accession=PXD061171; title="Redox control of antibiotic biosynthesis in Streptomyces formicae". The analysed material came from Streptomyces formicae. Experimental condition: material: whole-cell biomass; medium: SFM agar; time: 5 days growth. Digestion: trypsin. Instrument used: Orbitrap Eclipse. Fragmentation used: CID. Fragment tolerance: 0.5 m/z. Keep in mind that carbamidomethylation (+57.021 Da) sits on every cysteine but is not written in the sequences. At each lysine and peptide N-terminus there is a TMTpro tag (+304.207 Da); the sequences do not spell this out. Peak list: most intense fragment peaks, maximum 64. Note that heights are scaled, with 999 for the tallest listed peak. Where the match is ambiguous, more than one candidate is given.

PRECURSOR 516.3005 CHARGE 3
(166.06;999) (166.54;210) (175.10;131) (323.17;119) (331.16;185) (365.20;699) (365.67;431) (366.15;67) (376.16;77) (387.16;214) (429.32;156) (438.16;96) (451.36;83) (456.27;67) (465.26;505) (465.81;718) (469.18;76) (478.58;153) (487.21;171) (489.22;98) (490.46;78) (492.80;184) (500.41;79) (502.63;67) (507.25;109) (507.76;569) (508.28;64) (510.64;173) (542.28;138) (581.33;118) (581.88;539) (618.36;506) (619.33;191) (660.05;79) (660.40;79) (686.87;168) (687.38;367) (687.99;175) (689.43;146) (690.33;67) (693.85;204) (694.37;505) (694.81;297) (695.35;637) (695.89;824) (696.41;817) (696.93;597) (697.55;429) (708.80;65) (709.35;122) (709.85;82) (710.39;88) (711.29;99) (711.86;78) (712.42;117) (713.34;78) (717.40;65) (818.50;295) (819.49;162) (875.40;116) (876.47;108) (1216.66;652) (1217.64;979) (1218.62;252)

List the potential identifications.
ALEAEGLLDRR [very strong]

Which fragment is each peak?
166.06 is y2++, 365.20 is y6++, 1216.66 is b9+, 618.36 is b3+, 465.26 is y8++, 687.38 is b10++, 818.50 is b5+, 619.33 is b3+ isotope, 331.16 is y2+, 510.64 is p-H2O+++, 819.49 is b5+ isotope, 429.32 is b6-H2O++ or y3-NH3+, 689.43 is b4+, 542.28 is y4-NH3+ or b8-H2O++, 175.10 is y1+, 712.42 is y6-NH3+, 875.40 is b6+, 489.22 is b2+, 438.16 is b6++, 376.16 is b1+, 456.27 is y8-H2O++, 690.33 is b4+ isotope

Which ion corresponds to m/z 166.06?
You are looking at y2++ at m/z 166.06, which corresponds to the last 2 residues (RR), charge 2+.

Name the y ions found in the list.
y1, y2, y6 and y8.